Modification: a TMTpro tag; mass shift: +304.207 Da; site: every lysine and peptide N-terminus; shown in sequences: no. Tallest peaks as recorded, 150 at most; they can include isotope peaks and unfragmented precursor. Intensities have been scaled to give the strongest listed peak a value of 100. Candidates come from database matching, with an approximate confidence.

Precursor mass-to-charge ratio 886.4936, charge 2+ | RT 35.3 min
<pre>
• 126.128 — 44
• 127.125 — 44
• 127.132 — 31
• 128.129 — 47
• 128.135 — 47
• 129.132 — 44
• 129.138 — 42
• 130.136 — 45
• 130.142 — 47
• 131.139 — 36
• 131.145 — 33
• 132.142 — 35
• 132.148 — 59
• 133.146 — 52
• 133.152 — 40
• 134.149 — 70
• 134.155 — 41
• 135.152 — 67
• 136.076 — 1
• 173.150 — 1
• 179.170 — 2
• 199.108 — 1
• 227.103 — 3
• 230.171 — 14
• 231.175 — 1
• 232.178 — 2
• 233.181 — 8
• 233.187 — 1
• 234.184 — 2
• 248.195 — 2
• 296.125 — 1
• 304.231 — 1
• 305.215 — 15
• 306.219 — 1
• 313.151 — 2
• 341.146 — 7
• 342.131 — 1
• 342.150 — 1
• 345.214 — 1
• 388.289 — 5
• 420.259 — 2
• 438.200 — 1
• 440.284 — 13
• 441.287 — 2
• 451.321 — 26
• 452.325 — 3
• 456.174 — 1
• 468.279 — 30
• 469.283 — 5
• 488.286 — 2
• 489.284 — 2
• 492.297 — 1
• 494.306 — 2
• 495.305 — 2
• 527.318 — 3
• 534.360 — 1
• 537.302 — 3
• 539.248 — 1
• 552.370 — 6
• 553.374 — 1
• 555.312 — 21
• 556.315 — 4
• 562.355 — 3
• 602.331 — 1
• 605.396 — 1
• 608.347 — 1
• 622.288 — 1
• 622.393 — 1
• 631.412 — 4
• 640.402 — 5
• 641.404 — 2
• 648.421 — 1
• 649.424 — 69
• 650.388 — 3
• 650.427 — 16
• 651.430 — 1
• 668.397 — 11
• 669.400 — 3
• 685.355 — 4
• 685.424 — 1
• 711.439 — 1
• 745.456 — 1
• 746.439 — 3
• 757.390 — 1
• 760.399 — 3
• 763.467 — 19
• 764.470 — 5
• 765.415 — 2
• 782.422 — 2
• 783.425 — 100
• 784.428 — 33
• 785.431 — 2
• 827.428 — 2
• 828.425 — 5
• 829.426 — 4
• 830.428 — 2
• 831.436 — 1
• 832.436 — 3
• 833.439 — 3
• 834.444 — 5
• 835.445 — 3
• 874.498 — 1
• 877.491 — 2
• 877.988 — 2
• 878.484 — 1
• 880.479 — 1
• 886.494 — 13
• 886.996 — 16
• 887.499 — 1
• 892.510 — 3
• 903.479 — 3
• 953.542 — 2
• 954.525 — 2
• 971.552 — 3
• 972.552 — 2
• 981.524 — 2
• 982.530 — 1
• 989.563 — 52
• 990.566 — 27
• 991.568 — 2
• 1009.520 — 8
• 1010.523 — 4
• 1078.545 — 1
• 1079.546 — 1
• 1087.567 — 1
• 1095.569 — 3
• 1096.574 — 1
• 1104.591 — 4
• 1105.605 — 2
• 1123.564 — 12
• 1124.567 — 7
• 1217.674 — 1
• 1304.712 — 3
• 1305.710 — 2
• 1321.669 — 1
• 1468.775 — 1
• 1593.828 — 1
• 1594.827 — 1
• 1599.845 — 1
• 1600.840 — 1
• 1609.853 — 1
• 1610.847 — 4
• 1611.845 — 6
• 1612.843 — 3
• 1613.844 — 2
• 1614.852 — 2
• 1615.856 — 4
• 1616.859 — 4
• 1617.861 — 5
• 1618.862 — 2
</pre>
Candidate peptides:
- YSLDPENPTK | 99%
Molecular formula: C67[13C]14H128N14[15N]4O25 | Calculated mass: 1770.9649 Da | Mass error: +4.4 ppm | Matched intensity: 90% | Protein match: Large ribosomal subunit protein uL22 (Rpl17, Q9CPR4) | Organism: Mus musculus | Neutral mass: 1770.973 Da
Explained peaks:
126.13,reporter ion
127.13,reporter ion
127.13,reporter ion
128.13,reporter ion
128.14,reporter ion
129.13,reporter ion
129.14,reporter ion
130.14,reporter ion
130.14,reporter ion
131.14,reporter ion
131.15,reporter ion
132.14,reporter ion
132.15,reporter ion
133.15,reporter ion
133.15,reporter ion
134.15,reporter ion
134.16,reporter ion
135.15,reporter ion
136.08,imm. Y
199.11,int PT
227.10,int PE
305.22,tag ion
306.22,tag ion isotope
313.15,int NPT
341.15,int PEN
342.13,int DPE
342.15,int PEN isotope
438.20,int PENP
440.28,a1+
441.29,a1+ isotope
451.32,y1+
452.33,y1+ isotope
456.17,int DPEN
468.28,b1+
469.28,b1+ isotope
527.32,a2+
534.36,y2-H2O+
537.30,b2-H2O+
539.25,int PENPT
552.37,y2+
553.37,y2+ isotope
555.31,b2+
556.32,b2+ isotope
631.41,y3-H2O+
640.40,a3+
641.40,a3+ isotope
649.42,y3+
650.39,b3-H2O+
650.43,y3+ isotope
651.43,y3+ 2nd isotope
668.40,b3+
669.40,b3+ isotope
745.46,y4-H2O+
746.44,y4-NH3+
763.47,y4+
764.47,y4+ isotope
765.42,b4-H2O+
783.43,b4+
784.43,b4+ isotope
785.43,b4+ 2nd isotope
874.50,y5-H2O+
877.49,prec-H2O++
877.99,prec-NH3++
878.48,prec-NH3++ isotope
880.48,b5+
886.49,prec++
887.00,prec++ isotope
887.50,prec++ 2nd isotope
892.51,y5+
971.55,y6-H2O+
972.55,y6-H2O+ isotope
981.52,a6+
982.53,a6+ isotope
989.56,y6+
990.57,y6+ isotope
991.57,y6+ 2nd isotope
1009.52,b6+
1010.52,b6+ isotope
1087.57,y7-NH3+
1095.57,a7+
1096.57,a7+ isotope
1104.59,y7+
1105.61,y7+ isotope
1123.56,b7+
1124.57,b7+ isotope
1217.67,y8+
1304.71,y9+
1305.71,y9+ isotope
1321.67,b9+

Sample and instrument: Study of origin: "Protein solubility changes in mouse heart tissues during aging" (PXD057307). Biological source: Mus musculus. Experimental condition: material: heart tissue; fraction: 31. Proteins were proteolysed with trypsin. MS2 spectra: HCD, acquired on Q Exactive HF.